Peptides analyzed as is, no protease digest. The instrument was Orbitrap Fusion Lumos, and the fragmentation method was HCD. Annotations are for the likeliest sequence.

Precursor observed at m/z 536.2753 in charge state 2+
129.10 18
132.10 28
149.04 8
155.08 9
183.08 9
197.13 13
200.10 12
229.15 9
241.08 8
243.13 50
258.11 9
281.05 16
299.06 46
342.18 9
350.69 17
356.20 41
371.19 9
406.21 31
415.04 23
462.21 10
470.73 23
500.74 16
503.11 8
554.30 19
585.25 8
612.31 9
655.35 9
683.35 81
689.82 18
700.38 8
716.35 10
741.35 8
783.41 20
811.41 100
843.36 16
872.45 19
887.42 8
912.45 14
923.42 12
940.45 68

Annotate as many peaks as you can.
y1 132.10
y6 716.35
y7 872.45
b2 200.10
b3 356.20
b5 554.30
b6 683.35
b6^2 342.18
b7 811.41
b7^2 406.21
b8 940.45
b8^2 470.73
y2-H2O 243.13
y3-H2O 371.19
b2-NH3 183.08
b8-NH3 923.42
b8-NH3^2 462.21
a6 655.35
a7 783.41
a8 912.45
EQ internal 258.11
PTEQE internal 585.25

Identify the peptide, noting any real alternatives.
#1 AQRPTEQEL - very high, 99%